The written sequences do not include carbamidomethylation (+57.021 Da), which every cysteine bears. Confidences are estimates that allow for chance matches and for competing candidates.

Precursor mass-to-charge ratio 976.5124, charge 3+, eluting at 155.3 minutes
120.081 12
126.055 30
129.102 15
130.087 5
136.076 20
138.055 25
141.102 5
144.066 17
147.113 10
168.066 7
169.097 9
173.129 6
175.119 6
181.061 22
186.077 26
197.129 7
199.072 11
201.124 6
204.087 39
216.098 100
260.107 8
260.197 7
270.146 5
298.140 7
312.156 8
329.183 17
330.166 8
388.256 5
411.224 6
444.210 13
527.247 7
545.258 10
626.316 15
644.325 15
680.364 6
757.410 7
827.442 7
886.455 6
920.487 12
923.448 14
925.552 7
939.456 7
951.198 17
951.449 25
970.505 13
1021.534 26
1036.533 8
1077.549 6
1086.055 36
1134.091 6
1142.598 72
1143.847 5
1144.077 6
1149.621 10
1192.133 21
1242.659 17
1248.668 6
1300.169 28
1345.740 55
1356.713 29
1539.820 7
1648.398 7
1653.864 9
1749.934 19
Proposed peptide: SQLDTVLETTSVNGHPVLINEYEQLK [99%]
Molecular formula: C128H207N33O45
Precursor mass error: +7.8 ppm
Intensity explained: 68%
Cleavages seen: 18 of 25
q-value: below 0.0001
Marked peaks: {"147.113": "y1", "260.197": "y2", "388.256": "y3", "680.364": "y5", "923.448": "y7", "1036.533": "y8", "1149.621": "y9", "1345.740": "y11", "1539.820": "y13", "1653.864": "y14", "827.442": "y14^2", "920.487": "y16^2", "1021.534": "y18^2", "1086.055": "y19^2", "1142.598": "y20^2", "1192.133": "y21^2", "1242.659": "y22^2", "1300.169": "y23^2", "1356.713": "y24^2", "216.098": "b2", "329.183": "b3", "444.210": "b4", "545.258": "b5", "644.325": "b6", "757.410": "b7", "886.455": "b8", "129.102": "y1-18", "130.087": "y1-17", "1077.549": "y19-17^2", "1134.091": "y20-17^2", "199.072": "b2-17", "312.156": "b3-17", "527.247": "b5-18", "626.316": "b6-18", "970.505": "precursor-18^3", "173.129": "internal TV-28", "197.129": "internal PV", "201.124": "internal TV", "330.166": "internal LDT", "136.076": "imm Y"}

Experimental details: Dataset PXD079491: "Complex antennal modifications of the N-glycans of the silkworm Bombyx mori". Material from Bombyx mori was analysed. Digestion enzyme: trypsin. Acquired on Q Exactive HF with HCD.